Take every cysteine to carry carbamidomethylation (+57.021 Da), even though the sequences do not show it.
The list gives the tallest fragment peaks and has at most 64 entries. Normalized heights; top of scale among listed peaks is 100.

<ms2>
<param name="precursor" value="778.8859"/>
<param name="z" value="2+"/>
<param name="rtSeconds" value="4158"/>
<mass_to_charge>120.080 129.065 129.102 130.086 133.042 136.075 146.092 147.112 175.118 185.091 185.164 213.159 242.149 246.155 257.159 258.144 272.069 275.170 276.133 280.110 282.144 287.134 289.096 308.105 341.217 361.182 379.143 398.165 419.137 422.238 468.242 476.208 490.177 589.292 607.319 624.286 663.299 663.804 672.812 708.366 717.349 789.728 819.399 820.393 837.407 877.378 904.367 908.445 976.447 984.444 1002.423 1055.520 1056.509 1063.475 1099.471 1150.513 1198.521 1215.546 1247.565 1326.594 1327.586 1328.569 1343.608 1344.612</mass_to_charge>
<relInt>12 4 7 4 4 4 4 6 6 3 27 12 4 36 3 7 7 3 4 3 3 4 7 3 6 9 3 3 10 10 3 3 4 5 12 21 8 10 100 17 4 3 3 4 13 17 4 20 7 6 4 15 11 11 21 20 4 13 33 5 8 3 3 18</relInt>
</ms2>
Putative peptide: VLPPSSVCQLDDAR
Certainty: fairly high, 90%
Modifications: only the fixed ones
Elemental formula: C65H109N19O23S
Monoisotopic mass: 1555.7664 Da
Matched intensity: 58%
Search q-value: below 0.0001
Source protein: Pituitary tumor-transforming gene 1 protein-interacting protein (MEDL_27619, A0A8S3S9U0)
Measured neutral mass: 1555.757 Da
Residues whose order the peaks leave open: V1-L2
Annotation:
- 672.81: y12++
- 246.16: y2+
- 1247.57: y11+
- 185.16: a2+
- 624.29: y11++
- 1150.51: y10+
- 1344.61: y12+
- 877.38: y7+
- 213.16: b2+
- 1063.48: y9+
- 663.80: y12-H2O++
- 361.18: y3+
- 1327.59: y12-NH3+
- 289.10: int CQ
- 976.45: y8+
- 175.12: y1+
- 1326.59: y12-H2O+
- 589.29: y5+
- 242.15: int QL
- 717.35: y6+
- 133.04: immonium C(cam)
- 185.09: int PS
- 282.14: int PPS
- 468.24: int PPSSV
- 476.21: y4+
Probably co-isolated: VIQCFAETGQFQK, charge 2, m/z 778.38; its peaks: y1+ 147.11, y2+ 275.17, b3+ 341.22, y3+ 422.24, y5+ 607.32, y6+ 708.37, y7+ 837.41, y8+ 908.45, y10+ 1215.55, y11+ 1343.61

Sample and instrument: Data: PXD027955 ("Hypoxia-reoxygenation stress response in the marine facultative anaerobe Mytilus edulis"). The sample derives from Mytilus edulis. Recorded for this sample: material: digestive gland mitochondria; extract: phosphoprotein enrichment; treatment: normoxic control. Proteins were proteolysed with trypsin. Acquired on Q Exactive.